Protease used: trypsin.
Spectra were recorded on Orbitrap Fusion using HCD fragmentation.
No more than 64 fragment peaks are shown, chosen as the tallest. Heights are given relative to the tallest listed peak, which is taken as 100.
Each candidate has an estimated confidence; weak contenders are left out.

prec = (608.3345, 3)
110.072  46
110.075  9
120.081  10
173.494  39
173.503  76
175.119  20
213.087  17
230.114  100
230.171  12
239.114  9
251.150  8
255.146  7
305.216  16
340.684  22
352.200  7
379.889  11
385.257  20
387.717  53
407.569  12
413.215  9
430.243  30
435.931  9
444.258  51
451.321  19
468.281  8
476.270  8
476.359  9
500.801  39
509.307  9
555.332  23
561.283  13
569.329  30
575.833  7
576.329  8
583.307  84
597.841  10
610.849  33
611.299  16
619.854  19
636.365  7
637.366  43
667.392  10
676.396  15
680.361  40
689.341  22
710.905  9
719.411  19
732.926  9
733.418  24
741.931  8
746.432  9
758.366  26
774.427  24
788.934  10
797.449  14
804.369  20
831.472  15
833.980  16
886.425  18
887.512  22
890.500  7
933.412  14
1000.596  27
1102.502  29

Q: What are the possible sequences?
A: [TMTpro]-GFQHLLHTLNQPN (secure)

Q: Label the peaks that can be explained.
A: 230.11 is y2; 509.31 is b2; 637.37 is b3; 774.43 is b4; 387.72 is b4^2; 887.51 is b5; 444.26 is b5^2; 1000.60 is b6; 500.80 is b6^2; 569.33 is b7^2; 619.85 is b8^2; 676.40 is b9^2; 733.42 is b10^2; 797.45 is b11^2; 213.09 is y2-NH3; 610.85 is b8-H2O^2; 667.39 is b9-H2O^2; 788.93 is b11-NH3^2; 746.43 is a4; 239.11 is internal HT; 251.15 is internal HL; 352.20 is internal LHT; 110.07 is imm H; 120.08 is imm F; 305.22 is intact tag

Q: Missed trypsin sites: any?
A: None.

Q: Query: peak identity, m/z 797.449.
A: m/z 797.449 is b11^2: the first 11 residues (GFQHLLHTLNQ), charge 2+.

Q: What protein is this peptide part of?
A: Alpha-1-antiproteinase (SERPINA1, P34955, Bos taurus), residues 117 to 129.

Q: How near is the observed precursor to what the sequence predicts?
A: Compared with the calculated m/z (608.3343), the error amounts to +0.3 ppm.